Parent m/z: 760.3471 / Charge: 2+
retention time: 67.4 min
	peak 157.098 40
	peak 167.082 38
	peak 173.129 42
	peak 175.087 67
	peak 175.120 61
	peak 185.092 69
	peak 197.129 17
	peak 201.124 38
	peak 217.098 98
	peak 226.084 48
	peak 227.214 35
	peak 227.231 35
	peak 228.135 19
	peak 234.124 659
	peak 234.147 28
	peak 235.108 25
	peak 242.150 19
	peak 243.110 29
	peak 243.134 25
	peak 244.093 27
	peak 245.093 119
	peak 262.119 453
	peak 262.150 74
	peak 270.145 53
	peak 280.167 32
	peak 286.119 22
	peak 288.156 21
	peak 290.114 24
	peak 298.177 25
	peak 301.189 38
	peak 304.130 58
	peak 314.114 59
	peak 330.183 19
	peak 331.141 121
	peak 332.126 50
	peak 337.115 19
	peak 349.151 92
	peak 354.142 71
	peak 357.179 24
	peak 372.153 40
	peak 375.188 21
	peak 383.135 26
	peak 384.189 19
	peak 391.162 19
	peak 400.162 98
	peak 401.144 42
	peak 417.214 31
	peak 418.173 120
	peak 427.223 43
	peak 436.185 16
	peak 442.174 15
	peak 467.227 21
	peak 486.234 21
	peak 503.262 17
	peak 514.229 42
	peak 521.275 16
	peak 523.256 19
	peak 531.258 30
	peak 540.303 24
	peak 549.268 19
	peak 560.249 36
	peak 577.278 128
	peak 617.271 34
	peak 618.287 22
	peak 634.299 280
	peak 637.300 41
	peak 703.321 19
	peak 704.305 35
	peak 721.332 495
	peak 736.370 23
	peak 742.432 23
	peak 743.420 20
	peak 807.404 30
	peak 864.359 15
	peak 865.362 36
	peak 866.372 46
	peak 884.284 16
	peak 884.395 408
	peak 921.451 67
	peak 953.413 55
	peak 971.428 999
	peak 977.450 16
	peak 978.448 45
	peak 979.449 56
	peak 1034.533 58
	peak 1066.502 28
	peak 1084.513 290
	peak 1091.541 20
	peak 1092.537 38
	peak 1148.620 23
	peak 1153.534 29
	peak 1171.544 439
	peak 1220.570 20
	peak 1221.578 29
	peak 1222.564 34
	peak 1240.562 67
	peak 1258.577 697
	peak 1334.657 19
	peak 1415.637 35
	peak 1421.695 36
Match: NFSSLSYSGPSMSR
Probability correct: 99%
PTMs: none
Chemical formula: C64H98N18O23S
Theoretical neutral mass: 1518.6773 Da
Source protein: Keratin, type II cytoskeletal 8 (krt8, Q6NWF6)
Residues: 23-36
Stretches of unproven order: P10-M12
Ion assignments: 175.12 = y1, 262.15 = y2, 577.28 = y5, 634.30 = y6, 721.33 = y7, 884.40 = y8, 971.43 = y9, 1084.51 = y10, 1171.54 = y11, 1258.58 = y12, 703.32 = y13^2, 262.12 = b2, 349.15 = b3, 436.19 = b4, 549.27 = b5, 560.25 = y5-NH3, 617.27 = y6-NH3, 704.31 = y7-NH3, 953.41 = y9-H2O, 1066.50 = y10-H2O, 1153.53 = y11-H2O, 1240.56 = y12-H2O, 245.09 = b2-NH3, 331.14 = b3-H2O, 332.13 = b3-NH3, 418.17 = b4-H2O, 531.26 = b5-H2O, 618.29 = b6-H2O, 234.12 = a2, 521.28 = a5, 157.10 = int. PS-CO, 167.08 = int. PS-H2O, 173.13 = int. SL-CO, 185.09 = int. PS, 201.12 = int. SL, 217.10 = int. FS-H2O, 235.11 = int. FS, 270.15 = int. SSL-H2O, 288.16 = int. SSL, 375.19 = int. SSLS

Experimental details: Sample organism: Danio rerio. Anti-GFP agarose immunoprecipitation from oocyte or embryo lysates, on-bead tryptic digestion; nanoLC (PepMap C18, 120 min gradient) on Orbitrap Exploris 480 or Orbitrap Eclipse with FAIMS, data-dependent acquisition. Digestion of the proteins employed trypsin. Acquired with HCD fragmentation.